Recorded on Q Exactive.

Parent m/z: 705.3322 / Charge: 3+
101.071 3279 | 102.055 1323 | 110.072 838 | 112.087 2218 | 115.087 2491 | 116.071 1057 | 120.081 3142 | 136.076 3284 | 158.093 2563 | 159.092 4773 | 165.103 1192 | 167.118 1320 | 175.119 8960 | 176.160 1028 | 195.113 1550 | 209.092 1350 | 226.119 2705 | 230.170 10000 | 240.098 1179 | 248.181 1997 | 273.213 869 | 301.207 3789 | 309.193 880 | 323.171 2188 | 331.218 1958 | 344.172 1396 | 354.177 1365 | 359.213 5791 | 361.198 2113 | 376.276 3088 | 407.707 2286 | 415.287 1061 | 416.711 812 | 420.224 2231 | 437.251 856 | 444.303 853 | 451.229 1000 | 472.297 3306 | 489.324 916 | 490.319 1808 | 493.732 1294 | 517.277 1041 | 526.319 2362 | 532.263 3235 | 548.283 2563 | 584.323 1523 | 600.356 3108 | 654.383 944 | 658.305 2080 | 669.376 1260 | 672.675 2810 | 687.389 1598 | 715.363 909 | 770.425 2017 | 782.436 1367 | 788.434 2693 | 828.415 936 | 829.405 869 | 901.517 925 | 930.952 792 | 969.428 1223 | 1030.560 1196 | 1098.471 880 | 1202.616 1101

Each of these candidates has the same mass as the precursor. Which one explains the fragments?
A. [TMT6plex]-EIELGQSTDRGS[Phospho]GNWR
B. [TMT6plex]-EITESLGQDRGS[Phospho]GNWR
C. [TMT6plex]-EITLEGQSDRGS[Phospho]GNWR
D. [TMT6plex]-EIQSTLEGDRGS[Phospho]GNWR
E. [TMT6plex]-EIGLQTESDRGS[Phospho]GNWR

(D)

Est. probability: 99%
Interpreted peaks:
* 101.071 = immonium Q
* 102.055 = immonium E
* 112.087 = immonium R-NH3
* 158.093 = y1-NH3
* 159.092 = immonium W
* 175.119 = y1
* 230.170 = intact tag
* 331.218 = a1
* 344.172 = y2-NH3
* 359.213 = b1
* 361.198 = y2
* 407.707 = y7-H3PO4++
* 444.303 = a2
* 472.297 = b2
* 493.732 = y9-H3PO4++
* 532.263 = y4
* 600.356 = b3
* 658.305 = y6-H3PO4
* 669.376 = b4-H2O
* 672.675 = precursor-H3PO4+++
* 687.389 = b4
* 770.425 = b5-H2O
* 788.434 = b5
* 828.415 = b14-H3PO4++
* 829.405 = y15-H3PO4++
* 901.517 = b6
* 1030.560 = b7
* 1202.616 = b9